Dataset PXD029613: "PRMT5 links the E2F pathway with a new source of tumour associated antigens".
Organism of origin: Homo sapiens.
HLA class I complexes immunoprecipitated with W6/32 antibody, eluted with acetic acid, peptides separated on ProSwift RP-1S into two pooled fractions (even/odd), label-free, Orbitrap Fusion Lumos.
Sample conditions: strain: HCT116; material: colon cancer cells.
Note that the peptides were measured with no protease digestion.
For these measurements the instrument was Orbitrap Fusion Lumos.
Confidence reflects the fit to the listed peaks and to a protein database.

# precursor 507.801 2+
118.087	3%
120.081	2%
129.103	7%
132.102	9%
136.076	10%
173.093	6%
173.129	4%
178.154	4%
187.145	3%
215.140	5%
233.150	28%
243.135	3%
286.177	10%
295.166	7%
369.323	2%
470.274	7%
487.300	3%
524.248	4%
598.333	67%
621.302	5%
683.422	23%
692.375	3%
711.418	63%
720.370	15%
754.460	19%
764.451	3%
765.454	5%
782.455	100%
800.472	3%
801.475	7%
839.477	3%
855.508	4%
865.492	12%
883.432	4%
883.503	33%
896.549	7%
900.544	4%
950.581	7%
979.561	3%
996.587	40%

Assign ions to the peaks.
mz,ion
132.102,y1
233.150,y2
470.274,b4
598.333,b5
711.418,b6
782.455,b7
883.503,b8
215.140,y2-H2O
286.177,y3-H2O
764.451,b7-H2O
865.492,b8-H2O
683.422,a6
754.460,a7
855.508,a8
173.093,AT internal

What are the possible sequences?
1. RLAEQIATL (confidence 0.90)

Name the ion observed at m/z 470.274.
For m/z 470.274, the assignment is b4: the first 4 residues (RLAE), charge 1+.

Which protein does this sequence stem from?
Syntaxin-binding protein 1 (STXBP1, P61764), residues 171 to 179.

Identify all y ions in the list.
y1 and y2.